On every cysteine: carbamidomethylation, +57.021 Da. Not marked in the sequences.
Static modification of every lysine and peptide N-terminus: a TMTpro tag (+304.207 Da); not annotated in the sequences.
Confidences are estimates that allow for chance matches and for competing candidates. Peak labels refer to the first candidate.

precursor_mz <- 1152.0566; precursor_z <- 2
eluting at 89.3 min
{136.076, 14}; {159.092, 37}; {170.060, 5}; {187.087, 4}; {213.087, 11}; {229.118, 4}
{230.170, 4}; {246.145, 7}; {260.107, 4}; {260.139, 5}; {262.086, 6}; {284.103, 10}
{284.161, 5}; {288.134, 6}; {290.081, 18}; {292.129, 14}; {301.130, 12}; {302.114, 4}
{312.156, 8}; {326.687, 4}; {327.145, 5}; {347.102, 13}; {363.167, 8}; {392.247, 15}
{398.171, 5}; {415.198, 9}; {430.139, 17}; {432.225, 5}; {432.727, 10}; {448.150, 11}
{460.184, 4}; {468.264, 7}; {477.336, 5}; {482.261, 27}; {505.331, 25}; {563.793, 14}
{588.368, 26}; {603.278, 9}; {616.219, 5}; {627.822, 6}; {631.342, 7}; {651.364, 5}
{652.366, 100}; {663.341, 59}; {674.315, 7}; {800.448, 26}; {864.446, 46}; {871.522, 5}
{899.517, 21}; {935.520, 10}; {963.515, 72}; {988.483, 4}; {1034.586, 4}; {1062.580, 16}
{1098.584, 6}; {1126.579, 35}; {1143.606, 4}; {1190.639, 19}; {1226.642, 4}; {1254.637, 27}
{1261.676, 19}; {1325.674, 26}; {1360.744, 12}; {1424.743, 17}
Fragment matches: 246.145 y2 +NL; 432.225 y3 +W; 392.247 b1 +S; 505.331 b2 +L; 652.366 b3 +M[+15.9949]; 864.446 b5 +PD; 963.515 b6 +V; 1126.579 b7 +Y; 1254.637 b8 +Q; 1325.674 b9 +A; 1424.743 b10 +V; 229.118 y2-NH3; 415.198 y3-NH3; 588.368 b3-CH4SO; 800.448 b5-CH4SO; 899.517 b6-CH4SO; 1062.580 b7-CH4SO; 1190.639 b8-CH4SO; 1261.676 b9-CH4SO; 1360.744 b10-CH4SO; 477.336 a2; 935.520 a6; 1098.584 a7; 1226.642 a8; 213.087 int. PD; 260.107 int. VC; 260.139 int. TW-CO; 262.086 int. CE-CO; 288.134 int. TW; 290.081 int. CE; 292.129 int. YQ; 301.130 int. WN; 312.156 int. PDV; 347.102 int. CEG; 363.167 int. YQA; 448.150 int. CEGT; 460.184 int. AVCE; 603.278 int. PDVYQ; 674.315 int. PDVYQA; 136.076 imm. Y; 159.092 imm. W
Best candidate: SLM[+15.9949]PDVYQAVCEGTWNL
How sure: 99%
Other possibilities: -
Modified residues: oxidation on M3; Molecular formula: C95[13C]7H156N22[15N]2O32S2; Intensity explained: 77%; Bonds covered: 11 of 16; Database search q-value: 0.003; Taxon: Mus musculus; Measured neutral mass: 2302.099 Da; Stretches of unproven order: P4-D5, C11-T14, N16-L17

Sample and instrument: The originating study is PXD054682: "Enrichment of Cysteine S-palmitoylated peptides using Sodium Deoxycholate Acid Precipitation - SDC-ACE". The study covers Acyrthosiphon pisum and Mus musculus. Experimental condition: material: tissue membrane protein fraction (pooled TMT mix of six tissues); tmt channels: kidney, heart, brain, liver, brown adipose tissue, white adipose tissue (2 replicates each), tissue mixture; extract: SDC-ACE enriched de-palmitoylated peptides; method: TMTpro labelling, high pH RP fractionation, Orbitrap Exploris 480, HCD; fraction: high pH fraction 04. The peptides come from proteins digested with trypsin. Tandem mass spectra were obtained by HCD.